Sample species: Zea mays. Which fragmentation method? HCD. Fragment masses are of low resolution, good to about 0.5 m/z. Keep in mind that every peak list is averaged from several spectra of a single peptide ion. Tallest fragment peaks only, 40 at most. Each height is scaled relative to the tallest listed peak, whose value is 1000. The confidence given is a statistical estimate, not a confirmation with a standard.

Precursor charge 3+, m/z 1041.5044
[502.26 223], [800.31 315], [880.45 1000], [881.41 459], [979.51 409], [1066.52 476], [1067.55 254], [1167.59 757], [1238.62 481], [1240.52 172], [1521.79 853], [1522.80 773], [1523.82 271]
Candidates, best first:
- EQEEAAAASEELPVM(ox)PWATSVASGYTLLR: 90%
Mods: oxidation on M15
Monoisotopic mass: 3121.4914 Da
Share of listed intensity explained: 96%
Cleavages seen: 8 of 28
Protein match: NADP-dependent malic enzyme, chloroplastic (MOD1, P16243)
Location: 74-102
Fragment matches:
[502.26 223] y4, [800.31 315] b8, [880.45 1000] y8, [881.41 459] y8 iso1, [979.51 409] y9, [1066.52 476] y10, [1067.55 254] y10 iso1, [1167.59 757] y11, [1238.62 481] y12, [1240.52 172] b12-H2O, [1521.79 853] y14, [1522.80 773] y14 iso1, [1523.82 271] ?